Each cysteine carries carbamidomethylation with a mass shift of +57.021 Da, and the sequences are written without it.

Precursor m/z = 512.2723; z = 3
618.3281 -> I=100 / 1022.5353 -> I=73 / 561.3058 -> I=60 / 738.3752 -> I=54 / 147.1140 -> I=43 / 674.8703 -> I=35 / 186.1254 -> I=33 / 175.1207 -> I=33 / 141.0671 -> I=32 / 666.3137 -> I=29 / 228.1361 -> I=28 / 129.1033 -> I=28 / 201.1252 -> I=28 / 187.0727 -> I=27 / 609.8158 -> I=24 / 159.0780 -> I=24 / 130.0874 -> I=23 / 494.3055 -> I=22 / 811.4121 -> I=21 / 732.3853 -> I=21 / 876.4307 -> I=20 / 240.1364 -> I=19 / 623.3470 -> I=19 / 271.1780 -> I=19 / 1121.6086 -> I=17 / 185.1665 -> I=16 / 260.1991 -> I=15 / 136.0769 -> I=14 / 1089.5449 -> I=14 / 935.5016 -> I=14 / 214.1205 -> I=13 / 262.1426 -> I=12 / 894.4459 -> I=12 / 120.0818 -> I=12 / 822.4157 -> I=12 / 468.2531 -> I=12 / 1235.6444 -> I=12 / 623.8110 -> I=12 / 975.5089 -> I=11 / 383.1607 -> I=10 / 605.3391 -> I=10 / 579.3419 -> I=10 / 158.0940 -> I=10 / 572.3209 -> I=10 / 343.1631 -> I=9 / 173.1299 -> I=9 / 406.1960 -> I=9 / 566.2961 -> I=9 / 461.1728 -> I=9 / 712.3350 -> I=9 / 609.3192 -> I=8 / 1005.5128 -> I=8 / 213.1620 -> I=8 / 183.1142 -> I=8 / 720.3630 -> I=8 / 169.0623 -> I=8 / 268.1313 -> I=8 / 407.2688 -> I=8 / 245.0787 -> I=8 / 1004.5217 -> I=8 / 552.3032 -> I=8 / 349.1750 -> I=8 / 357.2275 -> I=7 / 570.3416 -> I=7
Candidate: ADINVSLRPYGSDK - confident
Modifications: none
Molecular formula: C66H107N19O23
Calculated monoisotopic mass: 1533.7787 Da
Share of listed intensity explained: 63%
Backbone bonds with an ion: 12 of 13
Observed mass: 1533.795 Da
Residues whose order the peaks leave open: P9-Y10
Fragment assignments: 618.33 -> y11^2, 1022.54 -> y9, 561.31 -> y10^2, 147.11 -> y1, 674.87 -> y12^2, 186.13 -> internal NV-28, 666.31 -> y6, 228.14 -> internal IN, 129.10 -> y1-18, 201.13 -> internal SL, 187.07 -> b2, 609.82 -> y11-17^2, 159.08 -> a2, 130.09 -> y1-17, 732.39 -> y13^2, 1121.61 -> y10, 136.08 -> immonium Y, 935.50 -> y8, 214.12 -> internal NV, 262.14 -> y2, 822.42 -> y7, 468.25 -> y8^2, 1235.64 -> y11, 343.16 -> internal DIN, 173.13 -> internal SL-28, 406.20 -> y4, 609.32 -> y11-18^2, 1005.51 -> y9-17, 183.11 -> internal SL-18, 169.06 -> b2-18, 1004.52 -> y9-18, 552.30 -> y10-18^2, 349.18 -> y3, 357.23 -> internal SLR

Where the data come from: The proteins had been digested by trypsin. Peptides were fragmented with HCD and the spectra were recorded on Orbitrap Fusion Lumos.